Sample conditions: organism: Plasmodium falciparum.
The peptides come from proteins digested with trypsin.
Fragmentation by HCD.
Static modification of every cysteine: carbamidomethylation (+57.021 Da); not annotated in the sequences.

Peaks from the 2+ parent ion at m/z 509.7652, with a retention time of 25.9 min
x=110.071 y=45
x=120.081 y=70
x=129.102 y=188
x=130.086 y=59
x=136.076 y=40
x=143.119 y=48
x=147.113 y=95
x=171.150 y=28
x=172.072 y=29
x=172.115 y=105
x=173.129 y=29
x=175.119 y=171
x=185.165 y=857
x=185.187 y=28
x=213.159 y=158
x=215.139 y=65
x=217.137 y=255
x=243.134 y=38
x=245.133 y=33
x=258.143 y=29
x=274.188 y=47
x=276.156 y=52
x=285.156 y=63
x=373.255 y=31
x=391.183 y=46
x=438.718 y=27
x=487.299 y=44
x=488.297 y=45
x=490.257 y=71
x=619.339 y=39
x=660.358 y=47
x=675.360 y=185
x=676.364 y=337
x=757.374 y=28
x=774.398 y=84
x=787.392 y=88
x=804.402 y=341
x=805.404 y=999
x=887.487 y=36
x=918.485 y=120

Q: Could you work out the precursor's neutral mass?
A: Take the m/z, subtract 1.00728, multiply what remains by 2, and you get 1017.516 Da.

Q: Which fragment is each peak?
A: 147.113: y1; 276.156: y2; 391.183: y3; 660.358: y6; 774.398: y7; 887.487: y8; 245.133: b2; 129.102: y1-H2O; 130.086: y1-NH3; 258.143: y2-H2O; 757.374: y7-NH3; 217.137: a2

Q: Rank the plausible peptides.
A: MLNGIVDEK
Conf.: 0.99
Likely co-fragmented peptide: VIEGMNVVR, charge 2, m/z 508.78; its peaks: 175.119: y1; 213.159: b2; 274.188: y2; 373.255: y3; 487.299: y4; 675.360: y6; 804.402: y7